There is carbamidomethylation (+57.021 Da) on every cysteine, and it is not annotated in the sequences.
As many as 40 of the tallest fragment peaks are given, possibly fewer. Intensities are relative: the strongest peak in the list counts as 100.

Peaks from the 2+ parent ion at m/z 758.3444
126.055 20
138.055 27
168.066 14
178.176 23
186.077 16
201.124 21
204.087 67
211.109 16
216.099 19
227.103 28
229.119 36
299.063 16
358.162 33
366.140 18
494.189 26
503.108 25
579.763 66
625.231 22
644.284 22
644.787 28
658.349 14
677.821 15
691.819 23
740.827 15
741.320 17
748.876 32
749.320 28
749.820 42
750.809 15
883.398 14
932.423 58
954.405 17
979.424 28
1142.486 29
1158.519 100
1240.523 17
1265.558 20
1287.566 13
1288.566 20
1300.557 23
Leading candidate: EVEPEPTEEKDVD, probability 0.75 / something unlisted, probability 0.25
Peak identities: 201.124 a2 | 211.109 b2-H2O | 227.103 internal EP | 229.119 b2 | 358.162 b3 | 579.763 y10^2+ | 644.284 y11^2+ | 644.787 y11^2+ iso1 | 691.819 b12^2+ | 749.820 p-NH3^2+ | 932.423 y8 | 1158.519 y10 | 1265.558 b11-H2O | 1287.566 y11 | 1288.566 y11 iso1

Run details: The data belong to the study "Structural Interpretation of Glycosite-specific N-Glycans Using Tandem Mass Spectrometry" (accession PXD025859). Sample conditions: organism: Mus musculus; material: brain; treatment: sialidase. The protein sample was treated with trypsin for digestion. Acquisition: HCD on Orbitrap Fusion Lumos.